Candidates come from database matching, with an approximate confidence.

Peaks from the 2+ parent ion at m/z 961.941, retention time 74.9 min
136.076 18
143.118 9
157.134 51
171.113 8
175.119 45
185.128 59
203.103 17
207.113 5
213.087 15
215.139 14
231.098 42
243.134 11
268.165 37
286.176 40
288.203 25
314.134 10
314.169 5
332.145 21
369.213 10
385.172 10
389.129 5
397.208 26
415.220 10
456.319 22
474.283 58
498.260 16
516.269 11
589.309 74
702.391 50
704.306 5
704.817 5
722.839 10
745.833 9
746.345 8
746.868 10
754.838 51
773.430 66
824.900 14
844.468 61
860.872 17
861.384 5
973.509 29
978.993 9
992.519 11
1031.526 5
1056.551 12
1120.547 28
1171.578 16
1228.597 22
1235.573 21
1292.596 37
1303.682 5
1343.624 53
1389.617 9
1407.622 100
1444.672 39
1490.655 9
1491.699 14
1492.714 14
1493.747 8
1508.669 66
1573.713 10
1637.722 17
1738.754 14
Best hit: ALTETN(+0.98)GDM(+15.99)EAAIDWLR
Certainty: very strong
Also possible: none found
Chemical formula: C81H127N21O31S
Monoisotopic mass: 1921.8728 Da
Matched intensity: 86%
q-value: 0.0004
Source protein: Elongation factor Ts (tsf, A1B8E8)
Protein positions: 25-41
Stretches of unproven order: A1-L2
Assignments: 157.134 = a2 | 175.119 = y1 | 185.128 = b2 | 203.103 = int TE-CO | 213.087 = int TE-H2O | 215.139 = int LT | 231.098 = int TE | 268.165 = b3-H2O | 286.176 = b3 | 288.203 = y2 | 314.134 = int TET-H2O | 332.145 = int TET | 389.129 = int TN(+0.98)GD | 397.208 = b4-H2O | 415.220 = b4 | 474.283 = y3 | 498.260 = b5-H2O | 516.269 = b5 | 589.309 = y4 | 702.391 = y5 | 722.839 = y13-CH4SO²⁺ | 745.833 = y13-H2O²⁺ | 754.838 = y13²⁺ | 773.430 = y6 | 844.468 = y7 | 860.872 = y15-H2O²⁺ | 973.509 = y8 | 1056.551 = y9-CH4SO | 1120.547 = y9 | 1171.578 = y10-CH4SO | 1228.597 = y11-CH4SO | 1235.573 = y10 | 1292.596 = y11 | 1343.624 = y12-CH4SO | 1389.617 = y12-H2O | 1407.622 = y12 | 1444.672 = y13-CH4SO | 1490.655 = y13-H2O | 1508.669 = y13 | 1573.713 = y14-CH4SO | 1637.722 = y14 | 1738.754 = y15

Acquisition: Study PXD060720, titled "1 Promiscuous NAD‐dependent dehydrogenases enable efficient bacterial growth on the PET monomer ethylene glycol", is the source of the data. The material is from Paracoccus denitrificans SD1. Conditions of this sample: material: cells. Peptides were produced with trypsin as the protease. The instrument in this experiment was Orbitrap Exploris 480; ions were fragmented by HCD.